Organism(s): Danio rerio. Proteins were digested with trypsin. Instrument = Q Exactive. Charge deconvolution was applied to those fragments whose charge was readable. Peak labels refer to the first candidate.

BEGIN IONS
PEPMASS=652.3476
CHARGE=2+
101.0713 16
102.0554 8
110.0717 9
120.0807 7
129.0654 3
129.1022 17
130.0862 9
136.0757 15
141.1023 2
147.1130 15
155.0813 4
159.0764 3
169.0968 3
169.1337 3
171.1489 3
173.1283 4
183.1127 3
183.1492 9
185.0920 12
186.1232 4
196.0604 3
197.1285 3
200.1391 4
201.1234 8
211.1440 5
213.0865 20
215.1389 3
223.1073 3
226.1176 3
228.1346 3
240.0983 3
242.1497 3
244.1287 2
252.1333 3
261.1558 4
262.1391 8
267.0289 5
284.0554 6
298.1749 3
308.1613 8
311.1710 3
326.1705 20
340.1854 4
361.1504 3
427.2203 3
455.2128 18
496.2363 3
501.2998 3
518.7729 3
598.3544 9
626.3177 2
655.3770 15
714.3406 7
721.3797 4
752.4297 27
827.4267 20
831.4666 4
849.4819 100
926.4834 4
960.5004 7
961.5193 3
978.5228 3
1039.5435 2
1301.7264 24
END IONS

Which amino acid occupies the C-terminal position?
Lysine, symbol K.

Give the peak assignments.
y9: 849.4819
y8: 752.4297
b2: 213.0865
b3: 326.1705
b4: 455.2128
y1-H2O: 129.1022
y1: 147.1130
y7: 655.3770
a2: 185.0920
y6: 598.3544
y1-NH3: 130.0862
internal-PI-CO: 183.1492
b3-H2O: 308.1613
internal-SL: 201.1234
immonium E: 102.0554
internal-PI: 211.1440
internal-PG: 155.0813
y9-H2O: 831.4666
internal-PIE: 340.1854
internal-SL-CO: 173.1283
internal-PPG: 252.1333
a4: 427.2203
y10: 978.5228
a3: 298.1749
internal-SL-H2O: 183.1127
y5: 501.2998

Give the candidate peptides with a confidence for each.
* DPIEPPGPPGSLK | 99%

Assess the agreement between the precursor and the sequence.
Compared with the calculated m/z (652.3483), the error amounts to -1.0 ppm.

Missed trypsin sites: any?
No missed cleavages.

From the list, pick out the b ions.
b2, b3 and b4.